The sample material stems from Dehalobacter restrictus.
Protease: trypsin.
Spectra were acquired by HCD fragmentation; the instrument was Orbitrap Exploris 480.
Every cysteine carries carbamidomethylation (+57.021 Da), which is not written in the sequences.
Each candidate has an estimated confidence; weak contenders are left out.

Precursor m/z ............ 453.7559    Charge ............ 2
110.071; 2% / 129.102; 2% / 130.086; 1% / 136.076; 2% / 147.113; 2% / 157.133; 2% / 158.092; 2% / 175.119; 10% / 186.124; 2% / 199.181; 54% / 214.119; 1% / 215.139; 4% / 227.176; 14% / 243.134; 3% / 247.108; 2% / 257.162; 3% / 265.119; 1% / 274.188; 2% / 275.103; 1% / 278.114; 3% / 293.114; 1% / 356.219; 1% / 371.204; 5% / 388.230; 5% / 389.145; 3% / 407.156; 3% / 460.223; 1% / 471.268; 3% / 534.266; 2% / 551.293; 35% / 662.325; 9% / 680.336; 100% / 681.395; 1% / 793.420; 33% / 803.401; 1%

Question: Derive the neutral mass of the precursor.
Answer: 905.497 Da, the result of (m/z minus 1.00728) times 2.

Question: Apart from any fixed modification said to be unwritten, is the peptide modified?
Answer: No, none to report.

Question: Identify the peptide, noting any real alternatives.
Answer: LLEYNVR
Match confidence: 0.99

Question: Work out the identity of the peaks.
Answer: Imm-Y (136.076), y1-NH3 (158.092), y1 (175.119), int NV-CO (186.124), a2 (199.181), int NV (214.119), int LE-CO (215.139), b2 (227.176), int LE (243.134), y2-NH3 (257.162), int EY-CO (265.119), y2 (274.188), int EY-H2O (275.103), int YN (278.114), int EY (293.114), b3 (356.219), y3-NH3 (371.204), y3 (388.230), int EYN-H2O (389.145), int EYN (407.156), y4-NH3 (534.266), y4 (551.293), y5-H2O (662.325), y5 (680.336), y6 (793.420)

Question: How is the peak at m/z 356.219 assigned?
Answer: It is b3 at m/z 356.219: the first 3 residues (LLE), charge 1+.

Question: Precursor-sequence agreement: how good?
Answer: m/z calculated: 453.7558. Resulting error: +0.2 ppm.

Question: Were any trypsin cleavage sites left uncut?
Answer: It has none.

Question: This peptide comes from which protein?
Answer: Phosphoribosylamine--glycine ligase (purD, A0A857DHC5), residues 289 to 295.